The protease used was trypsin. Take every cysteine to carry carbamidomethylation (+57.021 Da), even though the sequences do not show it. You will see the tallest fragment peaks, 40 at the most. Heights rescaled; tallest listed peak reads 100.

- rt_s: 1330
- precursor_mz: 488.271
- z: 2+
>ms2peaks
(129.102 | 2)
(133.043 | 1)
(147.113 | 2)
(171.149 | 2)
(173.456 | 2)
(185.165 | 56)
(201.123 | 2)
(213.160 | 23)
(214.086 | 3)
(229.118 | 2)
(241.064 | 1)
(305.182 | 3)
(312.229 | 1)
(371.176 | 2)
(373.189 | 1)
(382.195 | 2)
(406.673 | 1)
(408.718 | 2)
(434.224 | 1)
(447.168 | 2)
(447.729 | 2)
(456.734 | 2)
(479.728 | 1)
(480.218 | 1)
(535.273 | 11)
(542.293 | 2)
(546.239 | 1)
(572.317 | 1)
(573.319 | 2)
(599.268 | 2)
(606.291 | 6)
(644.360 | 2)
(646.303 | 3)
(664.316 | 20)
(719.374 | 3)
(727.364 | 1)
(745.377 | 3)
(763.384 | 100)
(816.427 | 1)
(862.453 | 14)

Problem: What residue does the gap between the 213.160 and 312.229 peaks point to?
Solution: The spacing of 99.069 matches valine (V), whose residue mass is 99.068.

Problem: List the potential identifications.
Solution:
  IVVETESAK 98%

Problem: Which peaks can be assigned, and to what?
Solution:
y1 147.113
y3 305.182
y4 434.224
y5 535.273
y6 664.316
y7 763.384
y7++ 382.195
y8 862.453
b2 213.160
b3 312.229
y1-H2O 129.102
y2-NH3 201.123
y6-H2O 646.303
y7-H2O 745.377
y7-H2O++ 373.189
a2 185.165
int(VE) 229.118